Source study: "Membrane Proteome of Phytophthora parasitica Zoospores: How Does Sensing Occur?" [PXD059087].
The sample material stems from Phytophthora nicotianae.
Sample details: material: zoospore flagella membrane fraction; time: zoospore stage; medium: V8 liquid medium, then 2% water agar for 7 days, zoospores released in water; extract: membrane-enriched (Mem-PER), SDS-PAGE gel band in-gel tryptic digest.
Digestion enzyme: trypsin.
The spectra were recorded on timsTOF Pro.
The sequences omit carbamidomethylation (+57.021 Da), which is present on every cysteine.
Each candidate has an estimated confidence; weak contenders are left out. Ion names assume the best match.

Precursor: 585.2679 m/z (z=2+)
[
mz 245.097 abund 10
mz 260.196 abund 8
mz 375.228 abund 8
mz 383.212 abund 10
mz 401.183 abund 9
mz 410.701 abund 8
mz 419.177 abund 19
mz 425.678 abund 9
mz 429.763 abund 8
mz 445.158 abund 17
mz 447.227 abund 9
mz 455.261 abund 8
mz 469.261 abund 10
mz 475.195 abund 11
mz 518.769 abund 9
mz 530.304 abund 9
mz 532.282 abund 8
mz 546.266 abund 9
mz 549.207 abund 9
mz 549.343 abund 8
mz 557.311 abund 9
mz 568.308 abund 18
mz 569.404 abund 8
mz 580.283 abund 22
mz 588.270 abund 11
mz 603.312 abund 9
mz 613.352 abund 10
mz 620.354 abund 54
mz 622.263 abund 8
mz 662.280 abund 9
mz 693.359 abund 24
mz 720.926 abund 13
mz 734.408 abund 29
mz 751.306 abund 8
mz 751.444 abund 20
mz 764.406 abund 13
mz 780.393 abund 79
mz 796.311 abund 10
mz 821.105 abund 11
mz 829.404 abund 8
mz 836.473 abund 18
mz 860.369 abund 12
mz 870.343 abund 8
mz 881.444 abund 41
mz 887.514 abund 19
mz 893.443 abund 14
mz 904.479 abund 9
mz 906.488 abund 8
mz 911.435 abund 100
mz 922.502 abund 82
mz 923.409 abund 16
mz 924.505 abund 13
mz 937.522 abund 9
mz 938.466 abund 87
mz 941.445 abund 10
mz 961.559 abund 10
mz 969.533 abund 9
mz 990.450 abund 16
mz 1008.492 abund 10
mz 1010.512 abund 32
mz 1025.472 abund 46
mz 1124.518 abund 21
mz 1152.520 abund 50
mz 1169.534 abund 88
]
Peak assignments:
ion	m/z
y2	260.196
y3	375.228
y7	881.444
y8	938.466
p	1169.534
Candidates, best first: {"CAGFDMIDLK": 0.90}
PTMs: only the fixed ones
Molecular formula: C50H80N12O16S2
Calculated mass: 1168.5257 Da
Precursor error: -3.8 ppm
Cleavages seen: 4 of 9
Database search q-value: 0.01
Stretches of unproven order: C1-A2, F4-I7, L9-K10